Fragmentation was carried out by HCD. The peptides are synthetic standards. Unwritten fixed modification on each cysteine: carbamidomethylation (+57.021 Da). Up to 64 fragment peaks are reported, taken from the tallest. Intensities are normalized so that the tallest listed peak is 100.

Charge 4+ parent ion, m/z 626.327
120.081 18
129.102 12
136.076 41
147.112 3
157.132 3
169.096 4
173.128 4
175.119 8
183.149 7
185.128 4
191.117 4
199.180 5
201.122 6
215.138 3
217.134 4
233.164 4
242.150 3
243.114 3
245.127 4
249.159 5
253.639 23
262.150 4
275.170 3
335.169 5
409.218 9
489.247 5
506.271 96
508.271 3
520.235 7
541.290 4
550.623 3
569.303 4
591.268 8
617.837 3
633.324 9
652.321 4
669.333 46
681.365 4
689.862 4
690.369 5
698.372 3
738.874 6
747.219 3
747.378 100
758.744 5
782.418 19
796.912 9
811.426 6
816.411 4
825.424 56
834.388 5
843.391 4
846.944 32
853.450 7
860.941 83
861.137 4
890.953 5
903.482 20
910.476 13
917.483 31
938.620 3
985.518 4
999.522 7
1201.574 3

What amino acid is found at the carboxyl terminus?
R, that is, arginine.

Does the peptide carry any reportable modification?
No modifications to list.

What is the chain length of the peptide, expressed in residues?
22 residues long.

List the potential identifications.
GREGLRPPWSELDVGALYPFSR (prob. 99%)

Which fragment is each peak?
120.081 (imm(F)), 136.076 (imm(Y)), 157.132 (internal AL-CO), 175.119 (y1), 185.128 (internal AL), 217.134 (internal PF-CO), 242.150 (internal GAL), 245.127 (internal PF), 253.639 (y4^2), 262.150 (y2), 335.169 (y5^2), 409.218 (y3), 489.247 (y4-NH3), 506.271 (y4), 550.623 (b15^3), 633.324 (b11^2), 669.333 (y5), 689.862 (b12^2), 690.369 (b12^2 13C), 747.378 (b13^2), 782.418 (y6), 796.912 (b14^2), 816.411 (b15-H2O^2), 825.424 (b15^2), 853.450 (y7), 860.941 (b16^2), 910.476 (y8), 917.483 (b17^2)